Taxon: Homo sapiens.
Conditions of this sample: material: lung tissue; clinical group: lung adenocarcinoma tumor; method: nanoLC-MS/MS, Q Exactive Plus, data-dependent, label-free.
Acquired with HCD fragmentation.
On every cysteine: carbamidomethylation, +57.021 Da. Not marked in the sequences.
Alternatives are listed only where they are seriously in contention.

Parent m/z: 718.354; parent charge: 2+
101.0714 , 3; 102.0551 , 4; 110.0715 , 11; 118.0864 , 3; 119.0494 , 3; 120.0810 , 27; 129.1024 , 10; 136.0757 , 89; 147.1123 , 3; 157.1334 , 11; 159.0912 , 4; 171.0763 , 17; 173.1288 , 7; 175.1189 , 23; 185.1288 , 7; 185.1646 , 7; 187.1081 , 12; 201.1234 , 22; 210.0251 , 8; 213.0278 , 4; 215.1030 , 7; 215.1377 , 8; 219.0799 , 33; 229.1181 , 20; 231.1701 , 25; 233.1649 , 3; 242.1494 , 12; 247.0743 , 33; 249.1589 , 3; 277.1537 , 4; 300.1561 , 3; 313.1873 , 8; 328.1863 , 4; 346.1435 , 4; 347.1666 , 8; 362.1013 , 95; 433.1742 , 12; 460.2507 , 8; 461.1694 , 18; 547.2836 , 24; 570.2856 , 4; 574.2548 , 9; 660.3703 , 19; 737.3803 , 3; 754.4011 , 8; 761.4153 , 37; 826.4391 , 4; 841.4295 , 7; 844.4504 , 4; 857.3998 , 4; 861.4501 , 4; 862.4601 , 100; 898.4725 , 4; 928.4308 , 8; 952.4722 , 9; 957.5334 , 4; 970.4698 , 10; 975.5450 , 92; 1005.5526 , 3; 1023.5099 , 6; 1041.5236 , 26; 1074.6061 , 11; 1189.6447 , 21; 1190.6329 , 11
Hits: {"DMDVLTTLSLGDR": "confident, 99%"}
PTMs: none
Molecular formula: C59H102N16O23S
Intensity explained: 61%
Bonds covered: 10 of 12
Protein: Collagen alpha-2(VI) chain (COL6A2, P12110)
Species: Homo sapiens
Measured neutral mass: 1434.693 Da
Fragment matches:
101.0714 , 3 = ?; 102.0551 , 4 = ?; 110.0715 , 11 = ?; 118.0864 , 3 = ?; 119.0494 , 3 = ?; 120.0810 , 27 = ?; 129.1024 , 10 = ?; 136.0757 , 89 = ?; 147.1123 , 3 = ?; 157.1334 , 11 = ?; 159.0912 , 4 = ?; 171.0763 , 17 = ?; 173.1288 , 7 = internal LS-CO; 175.1189 , 23 = y1; 185.1288 , 7 = ?; 185.1646 , 7 = ?; 187.1081 , 12 = internal DV-CO; 201.1234 , 22 = internal LS; 210.0251 , 8 = ?; 213.0278 , 4 = ?; 215.1030 , 7 = internal DV; 215.1377 , 8 = internal LT; 219.0799 , 33 = a2; 229.1181 , 20 = ?; 231.1701 , 25 = ?; 233.1649 , 3 = ?; 242.1494 , 12 = ?; 247.0743 , 33 = b2; 249.1589 , 3 = ?; 277.1537 , 4 = ?; 300.1561 , 3 = ?; 313.1873 , 8 = ?; 328.1863 , 4 = internal DVL; 346.1435 , 4 = internal MDV; 347.1666 , 8 = y3; 362.1013 , 95 = b3; 433.1742 , 12 = a4; 460.2507 , 8 = y4; 461.1694 , 18 = b4; 547.2836 , 24 = y5; 570.2856 , 4 = ?; 574.2548 , 9 = b5; 660.3703 , 19 = y6; 737.3803 , 3 = ?; 754.4011 , 8 = ?; 761.4153 , 37 = y7; 826.4391 , 4 = ?; 841.4295 , 7 = ?; 844.4504 , 4 = y8-H2O; 857.3998 , 4 = ?; 861.4501 , 4 = ?; 862.4601 , 100 = y8; 898.4725 , 4 = ?; 928.4308 , 8 = ?; 952.4722 , 9 = ?; 957.5334 , 4 = y9-H2O; 970.4698 , 10 = ?; 975.5450 , 92 = y9; 1005.5526 , 3 = ?; 1023.5099 , 6 = ?; 1041.5236 , 26 = ?; 1074.6061 , 11 = y10; 1189.6447 , 21 = y11; 1190.6329 , 11 = ?